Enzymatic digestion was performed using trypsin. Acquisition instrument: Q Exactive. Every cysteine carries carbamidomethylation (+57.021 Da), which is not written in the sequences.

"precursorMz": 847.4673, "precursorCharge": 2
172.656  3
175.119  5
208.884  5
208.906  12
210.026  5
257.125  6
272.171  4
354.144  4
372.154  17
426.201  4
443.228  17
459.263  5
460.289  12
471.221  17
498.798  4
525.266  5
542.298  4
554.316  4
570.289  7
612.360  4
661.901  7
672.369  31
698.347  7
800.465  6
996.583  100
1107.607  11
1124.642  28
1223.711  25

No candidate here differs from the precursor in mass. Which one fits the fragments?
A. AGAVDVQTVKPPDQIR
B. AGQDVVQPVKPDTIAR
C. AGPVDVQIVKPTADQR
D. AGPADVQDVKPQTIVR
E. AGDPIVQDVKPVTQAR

B - AGQDVVQPVKPDTIAR. Matched ions (b and y): 1 for A, 15 for B, 1 for C, 1 for D and 1 for E.

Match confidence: 99%
Peak identities:
  175.119 y1
  460.289 y4
  672.369 y6
  800.465 y7
  996.583 y9
  498.798 y9^2
  1124.642 y10
  1223.711 y11
  612.360 y11^2
  661.901 y12^2
  257.125 b3
  372.154 b4
  471.221 b5
  570.289 b6
  698.347 b7
  1107.607 y10-17
  554.316 y10-17^2
  354.144 b4-18
  443.228 a5
  542.298 a6